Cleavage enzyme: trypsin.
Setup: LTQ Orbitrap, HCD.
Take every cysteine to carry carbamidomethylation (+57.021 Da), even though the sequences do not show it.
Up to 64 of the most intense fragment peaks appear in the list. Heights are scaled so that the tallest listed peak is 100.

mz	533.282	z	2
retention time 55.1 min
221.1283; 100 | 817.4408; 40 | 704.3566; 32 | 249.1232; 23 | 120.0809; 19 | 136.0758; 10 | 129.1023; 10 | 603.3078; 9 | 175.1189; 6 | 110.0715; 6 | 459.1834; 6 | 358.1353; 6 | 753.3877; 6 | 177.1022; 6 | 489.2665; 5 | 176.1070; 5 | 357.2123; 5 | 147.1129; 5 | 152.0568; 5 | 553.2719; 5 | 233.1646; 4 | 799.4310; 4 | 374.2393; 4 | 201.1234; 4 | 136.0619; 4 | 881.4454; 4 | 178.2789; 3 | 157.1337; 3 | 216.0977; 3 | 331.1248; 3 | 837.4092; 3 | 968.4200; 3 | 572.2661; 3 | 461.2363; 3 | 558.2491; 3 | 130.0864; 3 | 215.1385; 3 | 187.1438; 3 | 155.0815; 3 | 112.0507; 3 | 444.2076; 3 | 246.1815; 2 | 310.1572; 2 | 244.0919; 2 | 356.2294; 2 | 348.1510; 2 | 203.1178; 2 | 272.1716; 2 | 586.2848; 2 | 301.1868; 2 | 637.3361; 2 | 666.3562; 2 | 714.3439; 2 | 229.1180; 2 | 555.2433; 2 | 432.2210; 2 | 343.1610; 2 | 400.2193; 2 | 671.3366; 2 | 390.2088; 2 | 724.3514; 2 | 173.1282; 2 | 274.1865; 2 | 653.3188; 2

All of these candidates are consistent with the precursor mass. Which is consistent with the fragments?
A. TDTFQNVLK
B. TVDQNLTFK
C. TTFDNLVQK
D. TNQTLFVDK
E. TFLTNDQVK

Candidate E: TFLTNDQVK. How many b and y ions match? 2 for A, 5 for B, 3 for C, 2 for D and 8 for E.

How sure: near certain
Peak assignments:
  120.0809 immonium F
  129.1023 y1-H2O
  130.0864 y1-NH3
  147.1129 y1
  187.1438 int LT-CO
  215.1385 int LT
  216.0977 int TN
  221.1283 a2
  244.0919 int DQ
  246.1815 y2
  249.1232 b2
  331.1248 int TND
  343.1610 int DQV
  356.2294 y3-H2O
  357.2123 y3-NH3
  358.1353 int NDQ
  374.2393 y3
  400.2193 y7-H2O++
  444.2076 int LTND
  459.1834 int TNDQ
  489.2665 y4
  586.2848 y5-NH3
  603.3078 y5
  704.3566 y6
  799.4310 y7-H2O
  817.4408 y7